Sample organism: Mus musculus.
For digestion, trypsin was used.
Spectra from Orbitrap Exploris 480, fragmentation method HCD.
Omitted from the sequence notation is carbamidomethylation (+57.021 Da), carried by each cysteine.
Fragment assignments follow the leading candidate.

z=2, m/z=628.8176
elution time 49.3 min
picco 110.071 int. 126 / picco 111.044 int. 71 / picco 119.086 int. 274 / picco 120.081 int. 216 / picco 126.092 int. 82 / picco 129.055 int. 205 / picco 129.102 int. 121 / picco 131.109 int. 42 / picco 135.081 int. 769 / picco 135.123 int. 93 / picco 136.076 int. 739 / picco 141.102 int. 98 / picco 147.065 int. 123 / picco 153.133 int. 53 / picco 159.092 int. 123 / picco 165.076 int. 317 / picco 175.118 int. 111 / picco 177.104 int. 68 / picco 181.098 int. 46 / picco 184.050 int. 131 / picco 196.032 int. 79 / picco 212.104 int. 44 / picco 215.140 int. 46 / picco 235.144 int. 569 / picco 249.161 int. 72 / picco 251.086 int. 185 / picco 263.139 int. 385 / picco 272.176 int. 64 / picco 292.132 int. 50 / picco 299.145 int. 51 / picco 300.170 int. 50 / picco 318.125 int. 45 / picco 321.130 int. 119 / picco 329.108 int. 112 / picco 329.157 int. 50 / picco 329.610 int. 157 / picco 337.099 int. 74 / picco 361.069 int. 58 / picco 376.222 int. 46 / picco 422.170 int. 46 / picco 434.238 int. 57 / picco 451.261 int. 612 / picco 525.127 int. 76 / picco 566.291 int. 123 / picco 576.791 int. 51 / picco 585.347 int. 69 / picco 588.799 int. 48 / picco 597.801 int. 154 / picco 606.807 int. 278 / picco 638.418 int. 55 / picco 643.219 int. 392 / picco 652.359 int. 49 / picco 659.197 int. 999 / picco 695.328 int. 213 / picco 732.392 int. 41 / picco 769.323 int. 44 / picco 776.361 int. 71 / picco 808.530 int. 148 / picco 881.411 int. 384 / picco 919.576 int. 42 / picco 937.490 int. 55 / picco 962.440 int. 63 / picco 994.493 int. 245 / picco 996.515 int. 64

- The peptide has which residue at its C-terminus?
  Lysine, written K.

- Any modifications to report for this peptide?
  Yes (a heavy SILAC label on K10).

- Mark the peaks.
    135.123 y1-H2O
  136.076 imm(Y)
  153.133 y1
  159.092 imm(W)
  235.144 a2
  263.139 b2
  376.222 b3
  434.238 y4-NH3
  451.261 y4
  566.291 y5
  695.328 y6
  881.411 y7
  994.493 y8

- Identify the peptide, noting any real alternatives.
  #1 VYLWEDPNSK[Label:13C(6)] (0.99)